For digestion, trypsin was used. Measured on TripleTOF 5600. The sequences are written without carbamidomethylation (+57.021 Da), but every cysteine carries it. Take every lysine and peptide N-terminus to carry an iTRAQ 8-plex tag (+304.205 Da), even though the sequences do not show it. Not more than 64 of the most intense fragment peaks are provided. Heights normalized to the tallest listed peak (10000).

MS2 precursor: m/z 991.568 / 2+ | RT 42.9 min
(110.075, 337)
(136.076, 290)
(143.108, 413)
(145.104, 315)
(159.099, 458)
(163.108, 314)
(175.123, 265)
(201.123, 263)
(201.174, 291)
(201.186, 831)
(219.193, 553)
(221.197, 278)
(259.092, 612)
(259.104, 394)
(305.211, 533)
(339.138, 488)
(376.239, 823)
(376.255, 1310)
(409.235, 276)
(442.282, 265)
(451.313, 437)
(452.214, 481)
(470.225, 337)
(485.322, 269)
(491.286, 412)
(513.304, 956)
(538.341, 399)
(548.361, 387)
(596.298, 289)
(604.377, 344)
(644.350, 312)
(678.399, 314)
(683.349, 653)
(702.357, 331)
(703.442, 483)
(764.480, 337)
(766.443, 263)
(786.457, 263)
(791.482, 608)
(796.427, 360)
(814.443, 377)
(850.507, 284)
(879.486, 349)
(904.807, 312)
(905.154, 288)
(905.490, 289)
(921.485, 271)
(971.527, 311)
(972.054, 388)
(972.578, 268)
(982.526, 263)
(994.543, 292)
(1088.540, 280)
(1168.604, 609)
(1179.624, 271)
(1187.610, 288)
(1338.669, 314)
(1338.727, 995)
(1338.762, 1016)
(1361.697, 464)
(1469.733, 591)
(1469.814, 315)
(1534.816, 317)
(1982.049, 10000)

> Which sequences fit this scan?
AHMGIFTELGVLYAR (confidence 99%)

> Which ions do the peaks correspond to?
b1 (376.255), y12 (1338.727), b2 (513.304), b4-H2O (683.349), y7 (791.482), intact tag (305.211), b10 (1361.697), b5 (814.443), y6 (678.399), b3 (644.350), immonium Y (136.076), a2 (485.322), a5 (786.457), precursor-H2O 2+ (982.526)